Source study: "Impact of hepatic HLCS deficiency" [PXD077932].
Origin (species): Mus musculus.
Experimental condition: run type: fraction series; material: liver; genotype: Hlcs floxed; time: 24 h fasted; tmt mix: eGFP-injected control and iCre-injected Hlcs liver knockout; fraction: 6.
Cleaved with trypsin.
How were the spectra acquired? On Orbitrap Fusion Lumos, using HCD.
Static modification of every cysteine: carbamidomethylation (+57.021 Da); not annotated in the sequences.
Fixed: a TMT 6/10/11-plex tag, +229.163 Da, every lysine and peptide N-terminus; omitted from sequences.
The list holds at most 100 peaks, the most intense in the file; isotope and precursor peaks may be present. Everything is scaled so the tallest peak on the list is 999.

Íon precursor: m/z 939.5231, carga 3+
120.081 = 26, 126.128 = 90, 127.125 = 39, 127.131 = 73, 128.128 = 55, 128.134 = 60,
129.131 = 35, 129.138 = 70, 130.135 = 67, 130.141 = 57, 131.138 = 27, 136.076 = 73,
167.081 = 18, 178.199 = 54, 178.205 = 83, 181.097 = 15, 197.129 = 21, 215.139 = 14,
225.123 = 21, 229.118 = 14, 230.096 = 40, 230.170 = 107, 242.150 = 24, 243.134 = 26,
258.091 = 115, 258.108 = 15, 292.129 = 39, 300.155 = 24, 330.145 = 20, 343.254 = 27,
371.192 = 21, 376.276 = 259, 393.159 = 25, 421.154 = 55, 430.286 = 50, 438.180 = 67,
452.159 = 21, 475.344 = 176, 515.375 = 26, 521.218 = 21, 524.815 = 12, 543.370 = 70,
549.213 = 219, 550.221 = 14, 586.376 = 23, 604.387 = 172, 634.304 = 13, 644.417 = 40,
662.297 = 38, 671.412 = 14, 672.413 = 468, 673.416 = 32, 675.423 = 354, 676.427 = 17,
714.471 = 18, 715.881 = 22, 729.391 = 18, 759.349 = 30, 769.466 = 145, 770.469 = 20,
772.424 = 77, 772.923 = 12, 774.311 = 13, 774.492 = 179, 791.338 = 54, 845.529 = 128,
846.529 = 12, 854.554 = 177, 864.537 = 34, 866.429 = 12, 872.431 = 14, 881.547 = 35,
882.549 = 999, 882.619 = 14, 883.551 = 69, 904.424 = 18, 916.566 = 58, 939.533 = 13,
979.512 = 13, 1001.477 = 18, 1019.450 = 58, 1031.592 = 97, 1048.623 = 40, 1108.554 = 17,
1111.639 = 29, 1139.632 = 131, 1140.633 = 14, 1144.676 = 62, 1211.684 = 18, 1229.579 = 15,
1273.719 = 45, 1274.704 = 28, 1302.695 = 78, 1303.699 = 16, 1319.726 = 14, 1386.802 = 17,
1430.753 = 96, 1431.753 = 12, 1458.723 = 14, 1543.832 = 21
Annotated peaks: 376.276 y1 +K | 475.344 y2 +V | 604.387 y3 +E | 675.423 y4 +A | 774.492 y5 +V | 845.529 y6 +A | 916.566 y7 +A | 1031.592 y8 +D | 1144.676 y9 +L | 1273.719 y10 +E | 1386.802 y11 +L | 343.254 b1 +L | 430.286 b2 +S | 543.370 b3 +L | 672.413 b4 +E | 769.466 b5 +P | 882.549 b6 +L | 1139.632 b8 +PC | 1302.695 b9 +Y | 1430.753 b10 +Q | 1543.832 b11 +L | 586.376 y3-H2O | 864.537 b6-H2O | 515.375 a3 | 644.417 a4 | 854.554 a6 | 1111.639 a8 | 1274.704 a9 | 215.139 int LE-CO | 225.123 int LE-H2O | 229.118 int LD | 230.096 int PC-CO | 242.150 int QL | 243.134 int LE | 258.091 int PC | 258.108 int DAA | 292.129 int YQ | 300.155 int LDA | 371.192 int QLE | 421.154 int PCY | 452.159 int CYQ | 549.213 int PCYQ | 662.297 int PCYQL | 759.349 int PLPCYQ | 791.338 int PCYQLE | 136.076 immonium Y | 230.170 intact tag | 126.128 reporter ion | 127.125 reporter ion | 127.131 reporter ion | 128.128 reporter ion | 128.134 reporter ion | 129.131 reporter ion | 129.138 reporter ion | 130.135 reporter ion | 130.141 reporter ion | 131.138 reporter ion | 550.221 int PCYQ M+1 | 673.416 b4 M+1 | 676.427 y4 M+1 | 770.469 b5 M+1 | 846.529 y6 M+1 | 883.551 b6 M+1 | 1140.633 b8 M+1 | 1303.699 b9 M+1 | 1431.753 b10 M+1
Possible identities: {"LSLEPLPCYQLELDAAVAEVK": "near certain, 99%"}
Chemical formula: C122[13C]8H212N26[15N]2O38S
Theoretical neutral mass: 2815.5447 Da
Share of listed intensity explained: 87%
Bond coverage: 19 of 20
Observed mass: 2815.547 Da
Order not shown by the fragments: P7-C8